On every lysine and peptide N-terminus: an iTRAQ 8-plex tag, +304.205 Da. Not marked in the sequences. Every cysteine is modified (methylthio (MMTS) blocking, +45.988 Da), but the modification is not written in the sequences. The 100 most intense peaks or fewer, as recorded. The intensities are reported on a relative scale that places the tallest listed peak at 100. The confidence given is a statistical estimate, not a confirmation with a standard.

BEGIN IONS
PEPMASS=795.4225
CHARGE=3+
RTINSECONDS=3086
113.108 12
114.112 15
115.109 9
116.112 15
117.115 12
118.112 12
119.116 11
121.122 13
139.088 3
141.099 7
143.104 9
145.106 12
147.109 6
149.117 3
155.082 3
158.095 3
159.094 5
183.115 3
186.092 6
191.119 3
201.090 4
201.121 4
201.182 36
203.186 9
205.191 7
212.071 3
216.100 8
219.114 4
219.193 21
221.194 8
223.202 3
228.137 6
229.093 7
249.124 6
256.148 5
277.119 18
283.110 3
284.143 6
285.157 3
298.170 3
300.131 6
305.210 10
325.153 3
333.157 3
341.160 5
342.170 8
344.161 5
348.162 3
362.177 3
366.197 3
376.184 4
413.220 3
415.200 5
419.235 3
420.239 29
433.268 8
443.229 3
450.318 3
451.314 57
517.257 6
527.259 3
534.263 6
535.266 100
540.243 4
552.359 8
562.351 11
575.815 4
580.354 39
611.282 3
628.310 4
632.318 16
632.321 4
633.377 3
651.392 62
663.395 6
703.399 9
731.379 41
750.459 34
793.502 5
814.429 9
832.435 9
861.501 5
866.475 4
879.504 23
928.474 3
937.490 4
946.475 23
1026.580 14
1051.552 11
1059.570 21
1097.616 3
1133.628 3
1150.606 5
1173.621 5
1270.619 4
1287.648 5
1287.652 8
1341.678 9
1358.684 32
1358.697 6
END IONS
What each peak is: reporter = 113.108, reporter = 114.112, reporter = 115.109, reporter = 116.112, reporter = 117.115, reporter = 118.112, reporter = 119.116, reporter = 121.122, internal AF-CO = 191.119, internal TN = 216.100, internal AF = 219.114, internal NN = 229.093, internal FE-CO = 249.124, internal FE = 277.119, internal NNA = 300.131, tag ion = 305.210, internal NAF = 333.157, internal FEV = 376.184, b1 = 420.239, y1 = 451.314, b2-H2O = 517.257, b2 = 535.266, y2-H2O = 562.351, y2 = 580.354, b3 = 632.318, y3-H2O = 633.377, y3 = 651.392, b4 = 731.379, y4 = 750.459, b5-H2O = 814.429, b5 = 832.435, y5-H2O = 861.501, y5 = 879.504, b6-H2O = 928.474, b6 = 946.475, y6 = 1026.580, b7 = 1059.570, y7 = 1097.616, b8 = 1173.621, b9-NH3 = 1270.619, b9 = 1287.648, b10-NH3 = 1341.678, b10 = 1358.684
Interpretation: DDPVTNLNNAFEVAEK - firm, 99%
Mods: only the fixed ones; Chemical formula: C90[13C]14H166N26[15N]2O35; Calculated monoisotopic mass: 2383.2481 Da; Precursor error: -1.0 ppm; Share of listed intensity explained: 69%; Bonds covered: 15 of 15; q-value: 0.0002

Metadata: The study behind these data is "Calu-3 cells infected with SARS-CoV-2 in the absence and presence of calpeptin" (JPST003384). The origin of the sample is Homo sapiens. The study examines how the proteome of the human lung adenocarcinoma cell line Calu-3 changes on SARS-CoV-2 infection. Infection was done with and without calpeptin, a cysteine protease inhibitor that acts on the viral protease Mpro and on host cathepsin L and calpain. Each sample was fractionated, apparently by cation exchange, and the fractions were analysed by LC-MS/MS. Conditions of this sample: strain: Calu-3; material: cells. Protein digestion was performed with trypsin. Spectrometer: TripleTOF 5600.